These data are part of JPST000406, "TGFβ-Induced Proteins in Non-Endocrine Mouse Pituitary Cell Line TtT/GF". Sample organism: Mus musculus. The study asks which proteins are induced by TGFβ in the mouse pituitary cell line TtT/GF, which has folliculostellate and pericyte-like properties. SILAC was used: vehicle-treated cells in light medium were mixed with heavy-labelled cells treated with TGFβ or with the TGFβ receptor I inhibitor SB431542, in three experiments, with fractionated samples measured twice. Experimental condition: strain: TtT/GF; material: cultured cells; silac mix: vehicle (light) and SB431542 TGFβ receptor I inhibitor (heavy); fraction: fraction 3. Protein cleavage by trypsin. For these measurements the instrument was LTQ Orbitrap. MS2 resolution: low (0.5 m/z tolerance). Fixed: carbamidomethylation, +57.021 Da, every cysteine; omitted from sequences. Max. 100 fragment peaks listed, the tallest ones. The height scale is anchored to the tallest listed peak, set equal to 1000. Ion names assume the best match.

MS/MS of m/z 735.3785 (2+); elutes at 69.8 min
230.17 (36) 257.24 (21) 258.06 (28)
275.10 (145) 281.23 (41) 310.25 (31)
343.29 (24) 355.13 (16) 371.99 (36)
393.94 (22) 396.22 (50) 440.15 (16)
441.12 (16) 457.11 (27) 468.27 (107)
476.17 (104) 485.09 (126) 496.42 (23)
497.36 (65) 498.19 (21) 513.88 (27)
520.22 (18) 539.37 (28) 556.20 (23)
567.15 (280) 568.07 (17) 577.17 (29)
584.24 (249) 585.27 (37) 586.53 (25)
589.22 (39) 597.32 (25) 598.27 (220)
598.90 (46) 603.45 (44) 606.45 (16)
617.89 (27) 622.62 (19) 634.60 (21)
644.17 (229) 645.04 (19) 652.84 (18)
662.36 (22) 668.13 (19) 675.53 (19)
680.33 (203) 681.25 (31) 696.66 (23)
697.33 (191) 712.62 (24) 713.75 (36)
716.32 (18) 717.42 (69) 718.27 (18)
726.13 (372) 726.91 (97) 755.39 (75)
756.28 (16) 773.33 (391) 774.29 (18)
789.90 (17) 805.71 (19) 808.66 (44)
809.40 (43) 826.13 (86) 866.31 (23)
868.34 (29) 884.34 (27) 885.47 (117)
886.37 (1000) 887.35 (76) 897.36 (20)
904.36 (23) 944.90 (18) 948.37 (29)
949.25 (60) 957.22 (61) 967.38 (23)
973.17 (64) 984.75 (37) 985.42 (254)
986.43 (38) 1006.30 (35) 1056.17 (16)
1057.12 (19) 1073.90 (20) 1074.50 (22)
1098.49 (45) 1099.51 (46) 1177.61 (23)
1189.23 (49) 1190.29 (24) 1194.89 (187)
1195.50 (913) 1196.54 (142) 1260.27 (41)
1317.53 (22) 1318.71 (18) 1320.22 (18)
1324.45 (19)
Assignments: 258.06 [b2-NH3]; 275.10 [b2]; 281.23 [y3]; 371.99 [b3]; 396.22 [y4]; 457.11 [a4]; 468.27 [b4-NH3]; 485.09 [b4]; 497.36 [y5]; 498.19 [y5 M+1]; 556.20 [a5]; 567.15 [b5-NH3]; 568.07 [b5-NH3 M+1]; 584.24 [b5]; 585.27 [b5 M+1]; 598.27 [y11 2+]; 644.17 [y6]; 645.04 [y6 M+1]; 680.33 [b6-NH3]; 681.25 [b6-NH3 M+1]; 697.33 [b6]; 726.13 [precursor-H2O 2+]; 755.39 [y7-H2O]; 773.33 [y7]; 774.29 [y7 M+1]; 809.40 [b7-NH3]; 826.13 [b7]; 868.34 [y8-H2O]; 886.37 [y8]; 887.35 [y8 M+1]; 967.38 [y9-H2O]; 985.42 [y9]; 986.43 [y9 M+1]; 1074.50 [b9]; 1098.49 [y10]; 1177.61 [y11-H2O]; 1195.50 [y11]; 1196.54 [y11 M+1]; 1317.53 [b12]; 1318.71 [b12 M+1]
Match: CNPLVLEFTDAGK(+6)
Probability: 99%
Next best: none found
Modified residues: a heavy SILAC label on K13
Elemental formula: C58[13C]6H102N16O21S
Monoisotopic mass: 1468.7327 Da
Error: +6.6 ppm
Backbone bonds with an ion: 10 of 12
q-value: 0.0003
Precursor neutral mass: 1468.742 Da